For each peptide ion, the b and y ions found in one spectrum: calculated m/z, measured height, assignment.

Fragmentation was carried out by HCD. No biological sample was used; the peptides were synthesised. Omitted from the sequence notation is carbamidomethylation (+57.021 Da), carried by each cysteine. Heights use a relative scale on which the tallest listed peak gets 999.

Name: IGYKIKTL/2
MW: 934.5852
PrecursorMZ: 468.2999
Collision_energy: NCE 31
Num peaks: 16
132.102 280 y1
171.113 240 b2
301.715 50 y5++
334.176 80 b3
361.245 340 y3
383.247 170 y6++
402.753 240 b7++
411.758 709 y7++
462.271 739 b4
474.329 240 y4
575.355 300 b5
602.424 360 y5
703.450 120 b6
765.487 230 y6
804.498 280 b7
822.508 999 y7

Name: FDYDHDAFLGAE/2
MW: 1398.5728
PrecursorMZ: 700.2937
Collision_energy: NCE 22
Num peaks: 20
148.060 999 y1
219.098 480 y2
263.103 60 b2
276.119 609 y3
389.203 300 y4
506.196 20 b8++
536.271 70 y5
562.738 50 b9++
569.246 30 y10++
591.249 400 b10++
626.767 280 b11++
678.252 30 b5
793.279 30 b6
864.316 120 b7
974.421 20 y9
1011.384 370 b8
1124.468 639 b9
1137.485 50 y10
1181.490 310 b10
1252.527 270 b11

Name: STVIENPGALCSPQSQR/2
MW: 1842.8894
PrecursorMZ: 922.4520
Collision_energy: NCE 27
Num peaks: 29
175.119 40 y1
189.087 20 b2
288.155 170 b3
303.178 20 y2
390.210 50 y3
401.239 160 b4
530.282 150 b5
600.793 260 y11++
615.321 190 y5
644.325 160 b6
657.815 140 y12++
702.353 210 y6
722.336 40 y13++
741.378 20 b7
778.878 100 y14++
798.399 20 b8
828.412 30 y15++
862.384 290 y7
869.436 60 b9
975.468 280 y8
982.520 60 b10
1046.505 90 y9
1103.526 120 y10
1142.551 30 b11
1200.579 999 y11
1229.583 20 b12
1314.622 260 y12
1443.665 140 y13
1556.749 20 y14

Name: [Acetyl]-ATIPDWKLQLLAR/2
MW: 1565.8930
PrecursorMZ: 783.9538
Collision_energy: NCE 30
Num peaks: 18
175.119 30 y1
215.103 310 b2
246.156 30 y2
328.187 120 b3
359.240 30 y3
472.324 30 y4
514.324 160 y8++
571.838 30 y9++
600.383 70 y5
620.364 999 y10++
676.906 90 y11++
713.467 150 y6
727.430 30 y12++
841.562 90 y7
1027.641 100 y8
1142.668 60 y9
1239.721 999 y10
1352.805 10 y11